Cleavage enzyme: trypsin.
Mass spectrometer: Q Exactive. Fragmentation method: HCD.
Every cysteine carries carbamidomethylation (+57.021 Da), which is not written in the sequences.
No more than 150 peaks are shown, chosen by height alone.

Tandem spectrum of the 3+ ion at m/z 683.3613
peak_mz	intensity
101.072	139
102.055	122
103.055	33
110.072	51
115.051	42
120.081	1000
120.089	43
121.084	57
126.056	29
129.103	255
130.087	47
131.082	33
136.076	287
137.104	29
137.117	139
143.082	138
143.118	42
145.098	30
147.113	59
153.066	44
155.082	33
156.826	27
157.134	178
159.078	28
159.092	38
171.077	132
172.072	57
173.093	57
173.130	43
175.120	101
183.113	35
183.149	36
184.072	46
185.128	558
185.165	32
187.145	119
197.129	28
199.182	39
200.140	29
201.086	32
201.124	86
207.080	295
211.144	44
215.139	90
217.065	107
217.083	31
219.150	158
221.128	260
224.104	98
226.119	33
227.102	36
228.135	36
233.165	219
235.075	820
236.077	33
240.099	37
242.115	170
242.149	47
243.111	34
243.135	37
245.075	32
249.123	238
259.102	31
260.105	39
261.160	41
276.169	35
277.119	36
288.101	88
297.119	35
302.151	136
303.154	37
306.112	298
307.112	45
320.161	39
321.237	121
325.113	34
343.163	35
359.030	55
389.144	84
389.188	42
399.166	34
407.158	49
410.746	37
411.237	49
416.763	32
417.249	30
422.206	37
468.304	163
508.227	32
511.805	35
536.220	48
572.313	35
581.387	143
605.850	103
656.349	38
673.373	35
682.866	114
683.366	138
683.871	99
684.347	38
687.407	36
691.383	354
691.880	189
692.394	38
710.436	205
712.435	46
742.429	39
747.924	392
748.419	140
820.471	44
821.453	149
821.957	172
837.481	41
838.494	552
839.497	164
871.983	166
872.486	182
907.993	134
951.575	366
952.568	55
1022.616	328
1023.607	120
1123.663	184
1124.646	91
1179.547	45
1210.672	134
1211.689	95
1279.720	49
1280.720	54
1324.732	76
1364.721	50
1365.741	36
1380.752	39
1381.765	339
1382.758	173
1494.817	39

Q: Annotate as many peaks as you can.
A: 120.081 imm. F | 235.075 b2 | 185.128 y1 | 838.494 y6 | 747.924 y13 2+ | 951.575 y7 | 691.383 y12 2+ | 1381.765 y12 | 1022.616 y8 | 306.112 b3 | 207.080 a2 | 221.128 internal TF-CO | 249.123 internal TF | 233.165 internal FI-CO | 710.436 y5 | 691.880 y12 2+ isotope | 1123.663 y9 | 872.486 y15 2+ isotope | 1382.758 y12 isotope | 821.957 y14 2+ isotope | 242.115 b3-CH4SO | 871.983 y15 2+ | 839.497 y6 isotope | 468.304 y3 | 821.453 y14 2+ | 581.387 y4 | 748.419 y13 2+ isotope | 101.072 imm. Q | 302.151 internal ATF-H2O | 1210.672 y10 | 171.077 b2-CH4SO | 102.055 imm. E | 321.237 y2 | 217.065 b2-H2O | 605.850 y10 2+ | 215.139 internal EL-CO | 288.101 b3-H2O | 389.144 b4-H2O | 1324.732 y11 | 121.084 imm. F isotope | 173.093 internal AT | 172.072 internal GN | 1364.721 y12-NH3 | 407.158 b4 | 411.237 y6-NH3 2+ | 536.220 b5-H2O | 242.149 internal IQ | 307.112 b3 isotope | 820.471 y6-H2O | 261.160 internal FI | 1494.817 y13 | 320.161 internal ATF | 303.154 internal ATF-H2O isotope | 243.135 internal EL | 410.746 y6-H2O 2+ | 511.805 y8 2+ | 343.163 b4-CH4SO | 131.082 internal SA-CO | 236.077 b2 isotope | 155.082 internal AT-H2O | 259.102 internal GNS | 145.098 internal AT-CO | 159.078 internal SA

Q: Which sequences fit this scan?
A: M[Oxidation]SATFIGNSTAIQELFK[Label:13C(6)15N(2)]R[Label:13C(6)15N(4)]
Estimated probability: 0.99

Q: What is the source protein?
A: Tubulin beta-4B chain (TUBB4B, P68371, Homo sapiens), residues 363 to 380 (shared; other genes: 2).

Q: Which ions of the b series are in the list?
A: b2, b3 and b4.

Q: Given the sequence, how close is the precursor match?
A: +4.6 ppm, based on a calculated m/z of 683.3582.